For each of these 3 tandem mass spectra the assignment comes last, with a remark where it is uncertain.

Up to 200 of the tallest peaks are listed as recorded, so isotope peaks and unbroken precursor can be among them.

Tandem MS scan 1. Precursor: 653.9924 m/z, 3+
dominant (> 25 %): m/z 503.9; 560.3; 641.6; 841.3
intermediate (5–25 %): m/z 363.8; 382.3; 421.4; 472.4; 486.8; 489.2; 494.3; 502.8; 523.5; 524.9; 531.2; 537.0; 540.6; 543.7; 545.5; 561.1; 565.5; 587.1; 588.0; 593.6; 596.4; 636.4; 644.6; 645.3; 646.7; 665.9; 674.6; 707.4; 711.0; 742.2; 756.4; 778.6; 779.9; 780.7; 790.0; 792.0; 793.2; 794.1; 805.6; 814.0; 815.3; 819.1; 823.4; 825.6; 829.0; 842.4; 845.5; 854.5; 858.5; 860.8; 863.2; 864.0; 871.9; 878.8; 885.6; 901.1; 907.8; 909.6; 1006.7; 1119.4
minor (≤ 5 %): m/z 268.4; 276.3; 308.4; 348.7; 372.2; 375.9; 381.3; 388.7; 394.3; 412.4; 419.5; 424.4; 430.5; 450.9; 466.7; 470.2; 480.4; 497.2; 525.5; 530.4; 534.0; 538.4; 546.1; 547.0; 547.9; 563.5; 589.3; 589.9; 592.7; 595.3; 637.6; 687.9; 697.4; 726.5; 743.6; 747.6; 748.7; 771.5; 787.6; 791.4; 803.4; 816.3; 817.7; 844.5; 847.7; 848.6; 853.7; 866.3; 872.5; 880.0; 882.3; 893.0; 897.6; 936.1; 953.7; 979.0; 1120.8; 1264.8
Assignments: b5 = 382.3, y9++ = 421.4, b12++ = 503.9, b13++ = 560.3, y15++ = 711.0, y17++ = 790.0, b18++ = 815.3, y9-H2O = 823.4, y9 = 841.3, y9 isotope = 842.4, b21-H3PO4++ = 858.5, y19++ or y20-H3PO4++ = 860.8, b20++ = 878.8, b21++ = 907.8, b12 = 1006.7, b13 = 1119.4
First choice: AAPAAASRPAAALPSAS[Phospho]SGAGK - 65%; alternatively AAPAAASRPAAALPSASS[Phospho]GAGK - 20%; alternatively AAPAAASRPAAALPS[Phospho]ASSGAGK - 10%

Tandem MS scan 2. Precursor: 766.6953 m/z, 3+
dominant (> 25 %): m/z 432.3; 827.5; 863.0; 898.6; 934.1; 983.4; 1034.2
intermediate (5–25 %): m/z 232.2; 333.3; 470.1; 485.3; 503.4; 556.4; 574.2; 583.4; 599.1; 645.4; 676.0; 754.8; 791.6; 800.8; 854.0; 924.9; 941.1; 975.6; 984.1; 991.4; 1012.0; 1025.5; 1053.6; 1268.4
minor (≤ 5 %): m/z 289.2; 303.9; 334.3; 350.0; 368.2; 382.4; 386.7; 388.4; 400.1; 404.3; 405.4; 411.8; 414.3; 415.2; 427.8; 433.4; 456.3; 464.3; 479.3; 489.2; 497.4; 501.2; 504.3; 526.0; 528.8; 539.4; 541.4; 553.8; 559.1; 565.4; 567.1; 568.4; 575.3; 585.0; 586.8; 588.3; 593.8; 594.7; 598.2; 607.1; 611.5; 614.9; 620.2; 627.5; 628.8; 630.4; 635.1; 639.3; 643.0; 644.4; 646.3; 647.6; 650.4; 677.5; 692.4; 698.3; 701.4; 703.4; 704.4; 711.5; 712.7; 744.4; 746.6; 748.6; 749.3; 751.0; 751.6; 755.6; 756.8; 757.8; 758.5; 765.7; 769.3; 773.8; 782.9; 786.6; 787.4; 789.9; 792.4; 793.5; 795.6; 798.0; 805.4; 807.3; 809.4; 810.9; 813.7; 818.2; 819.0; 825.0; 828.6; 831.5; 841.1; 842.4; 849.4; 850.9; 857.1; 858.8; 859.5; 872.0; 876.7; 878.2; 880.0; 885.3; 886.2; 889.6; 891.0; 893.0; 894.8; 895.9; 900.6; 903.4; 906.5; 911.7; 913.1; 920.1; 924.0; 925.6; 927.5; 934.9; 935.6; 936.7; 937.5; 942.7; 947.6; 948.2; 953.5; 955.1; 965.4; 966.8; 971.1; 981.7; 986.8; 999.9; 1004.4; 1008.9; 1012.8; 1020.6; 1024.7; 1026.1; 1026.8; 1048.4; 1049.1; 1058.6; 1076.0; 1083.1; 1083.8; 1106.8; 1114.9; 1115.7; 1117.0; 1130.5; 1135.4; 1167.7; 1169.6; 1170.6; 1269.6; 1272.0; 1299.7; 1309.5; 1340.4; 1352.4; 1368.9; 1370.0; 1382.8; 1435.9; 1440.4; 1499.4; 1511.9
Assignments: y2 = 232.2, y3 = 333.3, y4 = 432.3, y4 isotope = 433.4, y5 = 503.4, y5 isotope = 504.3, y6 = 574.2, y6 isotope = 575.3, b7-H3PO4 = 583.4, y7 = 645.4, y7 isotope = 646.3, b18++ = 791.6, y19-H2O++ or y19-NH3++ = 800.8, b9-H2O = 807.3, y19++ = 809.4, b19++ = 827.5, b20++ = 863.0, b21++ = 898.6, b22++ = 934.1, b23++ = 983.4, b24-H2O++ or b24-NH3++ = 1025.5, b24++ = 1034.2, b25-H2O++ = 1053.6, b13 = 1169.6
First choice: S[Phospho]NSGAALGSDTGAVTAAAAAAAVTGR - 70%; alternatively SNS[Phospho]GAALGSDTGAVTAAAAAAAVTGR - 30%

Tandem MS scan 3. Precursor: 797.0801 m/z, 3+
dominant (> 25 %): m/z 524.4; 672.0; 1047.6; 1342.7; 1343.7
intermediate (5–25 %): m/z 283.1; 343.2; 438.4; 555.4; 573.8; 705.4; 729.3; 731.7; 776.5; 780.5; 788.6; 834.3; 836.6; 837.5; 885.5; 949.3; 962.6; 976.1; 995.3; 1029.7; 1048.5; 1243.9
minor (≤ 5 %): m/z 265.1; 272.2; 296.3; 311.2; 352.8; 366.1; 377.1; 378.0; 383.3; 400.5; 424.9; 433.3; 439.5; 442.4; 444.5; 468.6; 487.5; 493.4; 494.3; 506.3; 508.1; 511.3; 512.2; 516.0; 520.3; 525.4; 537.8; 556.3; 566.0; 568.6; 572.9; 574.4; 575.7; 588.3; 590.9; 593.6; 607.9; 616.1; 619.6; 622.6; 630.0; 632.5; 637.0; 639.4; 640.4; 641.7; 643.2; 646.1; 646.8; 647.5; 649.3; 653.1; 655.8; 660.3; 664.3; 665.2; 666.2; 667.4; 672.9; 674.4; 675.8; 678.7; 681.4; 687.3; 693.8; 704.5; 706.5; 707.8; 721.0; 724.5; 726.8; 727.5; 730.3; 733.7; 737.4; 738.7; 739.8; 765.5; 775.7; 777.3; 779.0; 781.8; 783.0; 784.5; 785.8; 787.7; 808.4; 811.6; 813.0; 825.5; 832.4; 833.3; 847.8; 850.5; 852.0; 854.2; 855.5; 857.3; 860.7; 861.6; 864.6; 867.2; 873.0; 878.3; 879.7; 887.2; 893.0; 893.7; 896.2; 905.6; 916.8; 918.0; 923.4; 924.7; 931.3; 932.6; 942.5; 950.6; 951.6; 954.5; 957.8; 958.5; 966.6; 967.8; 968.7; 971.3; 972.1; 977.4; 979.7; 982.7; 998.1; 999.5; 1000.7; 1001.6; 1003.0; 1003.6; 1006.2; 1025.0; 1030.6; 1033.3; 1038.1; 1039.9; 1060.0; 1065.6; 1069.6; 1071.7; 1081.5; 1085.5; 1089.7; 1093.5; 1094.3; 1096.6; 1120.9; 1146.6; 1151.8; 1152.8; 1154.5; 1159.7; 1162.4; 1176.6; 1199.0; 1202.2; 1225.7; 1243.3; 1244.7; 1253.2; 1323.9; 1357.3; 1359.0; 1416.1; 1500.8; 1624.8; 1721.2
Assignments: y3 = 343.2, b5 = 506.3, b12++ = 524.4, y5 = 555.4, y5 isotope = 556.3, b14-H3PO4++ or y11++ = 573.8, y13++ or b15++ = 672.0, b9 = 834.3, y20++ = 942.5, y9 = 950.6, y9 isotope = 951.6, y10 = 1047.6, y10 isotope = 1048.5, y11 = 1146.6, b15-H3PO4 = 1244.7, y13 or b15 = 1342.7, b18 = 1624.8
First choice: APS[Phospho]GIVATGAAAPVVPGQPLPDAPR - 80%; alternatively APSGIVAT[Phospho]GAAAPVVPGQPLPDAPR - 15%

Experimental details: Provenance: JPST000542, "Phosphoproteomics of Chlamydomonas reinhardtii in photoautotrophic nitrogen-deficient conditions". Digestion protease: trypsin. Instrument = LTQ Orbitrap. MS2 resolution: low (0.5 m/z tolerance).